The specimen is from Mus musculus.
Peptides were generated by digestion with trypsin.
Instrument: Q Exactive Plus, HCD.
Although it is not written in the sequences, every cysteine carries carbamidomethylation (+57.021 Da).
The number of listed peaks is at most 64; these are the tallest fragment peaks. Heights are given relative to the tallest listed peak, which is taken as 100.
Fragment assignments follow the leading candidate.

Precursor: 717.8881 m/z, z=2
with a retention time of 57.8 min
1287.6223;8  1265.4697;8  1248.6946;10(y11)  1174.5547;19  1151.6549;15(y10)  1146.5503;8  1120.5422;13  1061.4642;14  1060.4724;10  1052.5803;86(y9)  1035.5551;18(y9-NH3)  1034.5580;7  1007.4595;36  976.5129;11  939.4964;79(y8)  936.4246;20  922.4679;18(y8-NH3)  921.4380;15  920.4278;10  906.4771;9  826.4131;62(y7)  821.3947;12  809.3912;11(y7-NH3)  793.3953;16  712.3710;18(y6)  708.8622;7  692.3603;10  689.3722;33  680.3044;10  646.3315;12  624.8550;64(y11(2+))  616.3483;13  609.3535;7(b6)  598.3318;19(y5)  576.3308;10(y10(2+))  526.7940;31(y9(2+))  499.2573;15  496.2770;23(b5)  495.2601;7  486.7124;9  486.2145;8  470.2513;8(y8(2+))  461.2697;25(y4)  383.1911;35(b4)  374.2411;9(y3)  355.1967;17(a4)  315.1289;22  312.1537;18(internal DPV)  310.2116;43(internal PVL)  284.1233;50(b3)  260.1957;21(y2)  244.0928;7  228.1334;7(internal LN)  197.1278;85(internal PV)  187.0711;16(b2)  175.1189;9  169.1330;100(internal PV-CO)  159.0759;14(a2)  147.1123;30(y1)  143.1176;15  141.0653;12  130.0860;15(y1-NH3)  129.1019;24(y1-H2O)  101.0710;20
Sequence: ADPVLLNNHSNLK, firm, 99%
Mods: none; Elemental formula: C62H103N19O20; Monoisotopic mass: 1433.7627 Da; Mass error: -0.7 ppm; Measured neutral mass: 1433.762 Da